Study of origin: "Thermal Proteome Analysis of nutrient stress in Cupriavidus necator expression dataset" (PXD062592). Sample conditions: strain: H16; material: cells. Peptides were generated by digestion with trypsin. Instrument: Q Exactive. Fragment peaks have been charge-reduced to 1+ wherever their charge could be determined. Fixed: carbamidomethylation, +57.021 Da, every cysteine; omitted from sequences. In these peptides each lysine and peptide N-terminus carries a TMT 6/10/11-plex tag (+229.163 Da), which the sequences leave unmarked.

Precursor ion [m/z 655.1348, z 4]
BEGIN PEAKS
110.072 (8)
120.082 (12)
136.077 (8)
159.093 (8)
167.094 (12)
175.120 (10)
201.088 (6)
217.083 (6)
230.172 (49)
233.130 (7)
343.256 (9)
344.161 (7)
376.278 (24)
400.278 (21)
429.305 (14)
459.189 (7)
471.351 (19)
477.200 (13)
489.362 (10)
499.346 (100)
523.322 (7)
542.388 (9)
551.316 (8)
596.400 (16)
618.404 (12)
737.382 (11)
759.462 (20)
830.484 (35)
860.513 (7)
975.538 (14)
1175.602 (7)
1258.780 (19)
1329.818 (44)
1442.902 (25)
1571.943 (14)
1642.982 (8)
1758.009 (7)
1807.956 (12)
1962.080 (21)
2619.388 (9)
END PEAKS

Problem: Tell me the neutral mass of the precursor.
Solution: Evaluating 4 × (m/z − 1.00728) gives 2616.510 Da.

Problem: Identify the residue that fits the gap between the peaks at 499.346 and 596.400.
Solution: The peaks are 97.054 apart, matching proline (P) with residue mass 97.053.

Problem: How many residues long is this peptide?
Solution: The peptide has 18 residues.

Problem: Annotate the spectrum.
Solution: 376.278 -> y1 +K | 489.362 -> y2 +L | 618.404 -> y3 +E | 830.484 -> y5 +PD | 1258.780 -> y7 +KA | 1329.818 -> y8 +A | 1442.902 -> y9 +I | 1571.943 -> y10 +E | 1642.982 -> y11 +A | 1758.009 -> y12 +D | 343.256 -> b1 +L | 400.278 -> b2 +G | 499.346 -> b3 +V | 596.400 -> b4 +P | 759.462 -> b5 +Y | 860.513 -> b6 +T | 975.538 -> b7 +D | 471.351 -> a3 | 201.088 -> int(AE) | 217.083 -> int(TD) | 429.305 -> int(AK) | 477.200 -> int(PYTD) | 542.388 -> int(IAK) | 136.077 -> immonium Y | 230.172 -> intact tag

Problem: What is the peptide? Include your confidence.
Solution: LGVPYTDAEIAKAPDELK
Confidence: near certain, 99%
Also possible: none

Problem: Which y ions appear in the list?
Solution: y1, y2, y3, y5, y7, y8, y9, y10, y11 and y12.

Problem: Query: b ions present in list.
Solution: b1, b2, b3, b4, b5, b6 and b7.

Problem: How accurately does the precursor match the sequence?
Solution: The calculated m/z is 655.1319, so the error is +4.5 ppm.